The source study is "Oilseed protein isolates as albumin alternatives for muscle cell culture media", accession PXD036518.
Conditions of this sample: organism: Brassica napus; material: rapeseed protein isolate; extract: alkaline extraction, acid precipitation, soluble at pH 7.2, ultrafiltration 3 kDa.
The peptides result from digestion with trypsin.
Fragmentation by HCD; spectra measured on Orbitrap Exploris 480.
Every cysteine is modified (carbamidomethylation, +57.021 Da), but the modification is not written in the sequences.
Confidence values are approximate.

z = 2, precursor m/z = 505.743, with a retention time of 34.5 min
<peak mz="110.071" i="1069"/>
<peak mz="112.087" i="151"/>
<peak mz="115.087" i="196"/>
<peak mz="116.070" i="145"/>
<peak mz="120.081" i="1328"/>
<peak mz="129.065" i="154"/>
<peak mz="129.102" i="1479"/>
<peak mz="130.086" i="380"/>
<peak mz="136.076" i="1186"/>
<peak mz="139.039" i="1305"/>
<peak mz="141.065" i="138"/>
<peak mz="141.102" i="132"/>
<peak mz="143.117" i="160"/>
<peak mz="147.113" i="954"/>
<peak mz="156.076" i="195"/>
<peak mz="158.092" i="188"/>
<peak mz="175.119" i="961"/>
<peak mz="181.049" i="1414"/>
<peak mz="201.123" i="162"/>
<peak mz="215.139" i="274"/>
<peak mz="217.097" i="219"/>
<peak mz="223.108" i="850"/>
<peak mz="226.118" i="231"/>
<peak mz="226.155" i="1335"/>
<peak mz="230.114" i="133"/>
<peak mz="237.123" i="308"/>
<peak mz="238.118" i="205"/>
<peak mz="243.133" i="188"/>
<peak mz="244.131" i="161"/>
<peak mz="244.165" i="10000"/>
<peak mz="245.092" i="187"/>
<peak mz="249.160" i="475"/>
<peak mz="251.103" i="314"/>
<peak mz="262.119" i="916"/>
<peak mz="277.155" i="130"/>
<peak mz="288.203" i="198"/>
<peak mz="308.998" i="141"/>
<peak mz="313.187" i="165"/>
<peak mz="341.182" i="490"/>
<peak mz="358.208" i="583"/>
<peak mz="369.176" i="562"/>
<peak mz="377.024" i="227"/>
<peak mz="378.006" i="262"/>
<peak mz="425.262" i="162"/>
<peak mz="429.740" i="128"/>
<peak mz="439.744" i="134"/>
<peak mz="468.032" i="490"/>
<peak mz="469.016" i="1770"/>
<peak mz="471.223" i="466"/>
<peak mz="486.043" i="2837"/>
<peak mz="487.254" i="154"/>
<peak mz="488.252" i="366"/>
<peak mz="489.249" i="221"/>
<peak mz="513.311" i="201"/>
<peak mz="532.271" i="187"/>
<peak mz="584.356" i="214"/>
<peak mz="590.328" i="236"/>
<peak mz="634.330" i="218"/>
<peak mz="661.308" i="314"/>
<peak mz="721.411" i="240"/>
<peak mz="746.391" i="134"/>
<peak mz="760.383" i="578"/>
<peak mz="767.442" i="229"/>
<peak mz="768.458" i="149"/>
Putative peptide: SYVEVEER (tentative, 40%) / YSVEDIER (speculative, 20%)
Different peptides fit this precursor.
Peaks accounted for for the leading candidate:
<peak mz="110.071" i="1069"/> "?"
<peak mz="112.087" i="151"/> "imm. R-NH3"
<peak mz="115.087" i="196"/> "?"
<peak mz="116.070" i="145"/> "?"
<peak mz="120.081" i="1328"/> "?"
<peak mz="129.065" i="154"/> "?"
<peak mz="129.102" i="1479"/> "?"
<peak mz="130.086" i="380"/> "?"
<peak mz="136.076" i="1186"/> "imm. Y"
<peak mz="139.039" i="1305"/> "?"
<peak mz="141.065" i="138"/> "?"
<peak mz="141.102" i="132"/> "?"
<peak mz="143.117" i="160"/> "?"
<peak mz="147.113" i="954"/> "?"
<peak mz="156.076" i="195"/> "?"
<peak mz="158.092" i="188"/> "y1-NH3"
<peak mz="175.119" i="961"/> "y1"
<peak mz="181.049" i="1414"/> "?"
<peak mz="201.123" i="162"/> "?"
<peak mz="215.139" i="274"/> "?"
<peak mz="217.097" i="219"/> "?"
<peak mz="223.108" i="850"/> "a2"
<peak mz="226.118" i="231"/> "?"
<peak mz="226.155" i="1335"/> "?"
<peak mz="230.114" i="133"/> "?"
<peak mz="237.123" i="308"/> "?"
<peak mz="238.118" i="205"/> "?"
<peak mz="243.133" i="188"/> "?"
<peak mz="244.131" i="161"/> "?"
<peak mz="244.165" i="10000"/> "?"
<peak mz="245.092" i="187"/> "?"
<peak mz="249.160" i="475"/> "?"
<peak mz="251.103" i="314"/> "b2"
<peak mz="262.119" i="916"/> "?"
<peak mz="277.155" i="130"/> "?"
<peak mz="288.203" i="198"/> "?"
<peak mz="308.998" i="141"/> "?"
<peak mz="313.187" i="165"/> "?"
<peak mz="341.182" i="490"/> "?"
<peak mz="358.208" i="583"/> "?"
<peak mz="369.176" i="562"/> "?"
<peak mz="377.024" i="227"/> "?"
<peak mz="378.006" i="262"/> "?"
<peak mz="425.262" i="162"/> "?"
<peak mz="429.740" i="128"/> "?"
<peak mz="439.744" i="134"/> "?"
<peak mz="468.032" i="490"/> "?"
<peak mz="469.016" i="1770"/> "?"
<peak mz="471.223" i="466"/> "?"
<peak mz="486.043" i="2837"/> "?"
<peak mz="487.254" i="154"/> "?"
<peak mz="488.252" i="366"/> "?"
<peak mz="489.249" i="221"/> "?"
<peak mz="513.311" i="201"/> "?"
<peak mz="532.271" i="187"/> "y4"
<peak mz="584.356" i="214"/> "?"
<peak mz="590.328" i="236"/> "?"
<peak mz="634.330" i="218"/> "?"
<peak mz="661.308" i="314"/> "y5"
<peak mz="721.411" i="240"/> "?"
<peak mz="746.391" i="134"/> "?"
<peak mz="760.383" i="578"/> "y6"
<peak mz="767.442" i="229"/> "?"
<peak mz="768.458" i="149"/> "?"